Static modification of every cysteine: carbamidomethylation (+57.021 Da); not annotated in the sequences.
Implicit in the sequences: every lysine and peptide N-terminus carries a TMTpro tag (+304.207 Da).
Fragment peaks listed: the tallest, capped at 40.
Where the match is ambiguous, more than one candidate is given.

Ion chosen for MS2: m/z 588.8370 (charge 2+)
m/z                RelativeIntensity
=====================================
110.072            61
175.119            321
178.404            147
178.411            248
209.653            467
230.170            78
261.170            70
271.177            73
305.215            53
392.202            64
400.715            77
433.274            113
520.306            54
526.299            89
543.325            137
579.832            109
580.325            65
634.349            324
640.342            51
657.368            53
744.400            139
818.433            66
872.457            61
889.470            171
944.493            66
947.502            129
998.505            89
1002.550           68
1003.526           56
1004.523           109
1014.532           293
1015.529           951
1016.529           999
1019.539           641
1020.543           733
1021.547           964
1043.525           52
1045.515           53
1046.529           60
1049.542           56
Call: QSNPSALR [very strong, 99%]
Formula: C43[13C]7H86N14[15N]2O16
Monoisotopic mass: 1175.6583 Da
Error: +1.0 ppm
Share of listed intensity explained: 22%
Bonds covered: 6 of 7
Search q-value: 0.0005
Precursor neutral mass: 1175.659 Da
Annotation:
- y(1), 175.119
- y(2)-NH3, 271.177
- cleaved tag, 305.215
- b(1), 433.274
- b(2), 520.306
- y(5)-NH3, 526.299
- y(5), 543.325
- p-H2O++, 579.832
- p-NH3++, 580.325
- b(3), 634.349
- y(6)-NH3, 640.342
- y(6), 657.368
- y(7), 744.400
- b(5), 818.433
- b(6), 889.470
- b(7), 1002.550

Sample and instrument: Sample organism: Homo sapiens. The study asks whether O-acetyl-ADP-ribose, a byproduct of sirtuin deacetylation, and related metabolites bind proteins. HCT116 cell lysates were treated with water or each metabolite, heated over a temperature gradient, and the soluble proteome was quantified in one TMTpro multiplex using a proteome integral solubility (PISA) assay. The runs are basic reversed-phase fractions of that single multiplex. The sample: strain: HCT116; material: cell lysate; extract: soluble fraction after 48-58 °C heat gradient; multiplexed treatments: water control, O-acetyl-ADP-ribose, ADP-ribose, nicotinamide, NAD, AMP (1 mM each). Digestion enzyme: trypsin. Spectra were recorded on Orbitrap Fusion Lumos using HCD fragmentation.